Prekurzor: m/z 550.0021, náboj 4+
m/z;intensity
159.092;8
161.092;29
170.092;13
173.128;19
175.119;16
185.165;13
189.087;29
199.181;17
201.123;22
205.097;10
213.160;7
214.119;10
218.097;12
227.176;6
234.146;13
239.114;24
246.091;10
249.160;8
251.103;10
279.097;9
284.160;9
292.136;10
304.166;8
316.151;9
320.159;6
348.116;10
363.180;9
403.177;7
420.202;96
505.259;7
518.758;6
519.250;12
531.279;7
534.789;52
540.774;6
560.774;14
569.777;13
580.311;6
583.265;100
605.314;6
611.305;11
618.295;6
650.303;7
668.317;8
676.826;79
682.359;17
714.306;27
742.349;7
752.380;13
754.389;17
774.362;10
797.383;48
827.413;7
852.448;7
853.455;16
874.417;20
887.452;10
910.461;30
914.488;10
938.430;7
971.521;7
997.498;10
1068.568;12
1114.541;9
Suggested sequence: THGNDKVGEVTVDMMYGGMR, 99%
Modified residues: none | Chemical formula: C90H145N27O31S3 | Monoisotopic mass: 2195.9762 Da | Precursor error: +1.4 ppm | Intensity explained: 45% | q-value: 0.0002 | Protein: Citrate synthase (PSYICH_LOCUS8557, A0A9P0CYN4) | Taxon: Psylliodes chrysocephalus | Precursor neutral mass: 2195.979 Da | Order not fixed by the main ion series: T1-H2, G3-E9, V12-D13, G18-M19
Fragment ions:
mz,ion
175.119,y1
363.180,y3
420.202,y4
583.265,y5
292.136,y5++
714.306,y6
239.114,b2
938.430,b9
519.250,b10++
569.777,b11++
676.826,b13++
742.349,b14++
403.177,y4-NH3
560.774,b11-H2O++
668.317,b13-NH3++
173.128,internal VT-CO
201.123,internal VT
246.091,internal GGM
316.151,internal TVD

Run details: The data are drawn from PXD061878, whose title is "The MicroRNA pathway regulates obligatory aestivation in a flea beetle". The biological source of the sample is Psylliodes chrysocephalus. Conditions of this sample: material: whole body, adult females (pool of 4). Enzyme: trypsin. Measured on Q Exactive (HCD).